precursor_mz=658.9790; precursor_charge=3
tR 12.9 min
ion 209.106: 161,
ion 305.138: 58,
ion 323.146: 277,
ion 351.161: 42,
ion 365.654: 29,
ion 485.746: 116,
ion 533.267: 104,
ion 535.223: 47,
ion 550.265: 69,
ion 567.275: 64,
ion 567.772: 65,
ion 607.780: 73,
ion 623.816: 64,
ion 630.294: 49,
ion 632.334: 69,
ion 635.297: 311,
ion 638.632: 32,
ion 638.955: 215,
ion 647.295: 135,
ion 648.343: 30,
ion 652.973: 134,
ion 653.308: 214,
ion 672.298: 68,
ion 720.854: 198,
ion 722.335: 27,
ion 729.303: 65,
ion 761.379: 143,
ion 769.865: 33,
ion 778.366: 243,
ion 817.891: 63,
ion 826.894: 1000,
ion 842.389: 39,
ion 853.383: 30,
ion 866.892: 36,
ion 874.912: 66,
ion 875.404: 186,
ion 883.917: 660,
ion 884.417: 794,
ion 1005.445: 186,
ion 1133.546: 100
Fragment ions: 533.267 [y(4)]; 632.334 [y(5)]; 761.379 [y(6)]; 1005.445 [y(8)]; 1133.546 [y(9)]; 567.275 [y(9)++]; 623.816 [y(10)++]; 720.854 [y(12)++]; 778.366 [y(13)++]; 826.894 [y(14)++]; 883.917 [y(15)++]; 635.297 [y(16)+++]; 209.106 [b(2)]; 323.146 [b(3)]; 535.223 [b(5)]; 729.303 [b(7)]; 842.389 [b(8)]; 485.746 [b(9)++]; 550.265 [b(10)++]; 607.780 [b(11)++]; 672.298 [b(12)++]; 769.865 [y(13)-NH3++]; 817.891 [y(14)-H2O++]; 874.912 [y(15)-H2O++]; 875.404 [y(15)-NH3++]; 305.138 [b(3)-H2O]; 652.973 [precursor-H2O+++]; 653.308 [precursor-NH3+++]; 648.343 [internal PN(deam)GHLK]; 567.772 [y(9)++ isotope]; 884.417 [y(15)++ isotope]
Top hit: AHNPN(deam)GHLKEDEVTQER - 0.99
Elemental formula: C81H127N27O31; Error: -2.0 ppm; Bonds covered: 12 of 16; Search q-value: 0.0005; Neutral mass: 1973.915 Da

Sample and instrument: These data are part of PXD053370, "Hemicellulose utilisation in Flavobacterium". Sample: Flavobacterium sp. F52. Conditions of this sample: strain: DSM2064 (UW101); material: whole cells; medium: minimal A medium with glucose. Digestion protease: trypsin. The peptides were measured on Orbitrap Fusion.